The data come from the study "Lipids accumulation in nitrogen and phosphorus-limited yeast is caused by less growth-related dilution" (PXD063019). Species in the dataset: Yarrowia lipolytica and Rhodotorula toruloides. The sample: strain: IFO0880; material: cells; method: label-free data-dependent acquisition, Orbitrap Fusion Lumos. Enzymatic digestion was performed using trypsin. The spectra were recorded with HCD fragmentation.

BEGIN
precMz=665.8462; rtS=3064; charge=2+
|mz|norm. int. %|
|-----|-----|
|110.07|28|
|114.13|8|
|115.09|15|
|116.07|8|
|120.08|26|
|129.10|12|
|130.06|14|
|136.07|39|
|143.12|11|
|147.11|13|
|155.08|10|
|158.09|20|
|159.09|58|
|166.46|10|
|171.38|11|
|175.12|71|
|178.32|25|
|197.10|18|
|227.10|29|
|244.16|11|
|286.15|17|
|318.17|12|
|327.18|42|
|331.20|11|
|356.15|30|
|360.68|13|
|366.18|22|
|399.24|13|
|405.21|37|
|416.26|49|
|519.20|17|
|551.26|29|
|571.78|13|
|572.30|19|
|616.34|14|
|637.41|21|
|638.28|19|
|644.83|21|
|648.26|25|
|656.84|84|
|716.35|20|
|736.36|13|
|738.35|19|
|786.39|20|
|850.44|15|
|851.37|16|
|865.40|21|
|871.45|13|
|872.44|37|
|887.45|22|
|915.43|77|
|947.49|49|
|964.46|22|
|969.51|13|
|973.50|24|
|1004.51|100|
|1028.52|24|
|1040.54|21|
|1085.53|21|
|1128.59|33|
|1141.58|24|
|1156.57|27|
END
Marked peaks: y_1 175.12; y_4 416.26; y_6 616.34; y_8 850.44; y_9 947.49; y_10 1004.51; b_3 327.18; b_8 786.39; b_9 915.43; b_10 1028.52; b_11 1085.53; b_12 1156.57; y_1-17 158.09; y_3-17 286.15; y_4-17 399.24; y_11-17^2+ 572.30; b_6-17 551.26; precursor-18^2+ 656.84; int. GP 155.08; imm. F 120.08
Peptide candidates:
1. [+42.0106]-AGRGPSFAELGAR (99%)
PTMs: acetylation on the N-terminus | Monoisotopic mass: 1329.6789 Da | Error: -0.8 ppm | Observed mass: 1329.678 Da | Residues the ladder does not order: A1-R3, S6-F7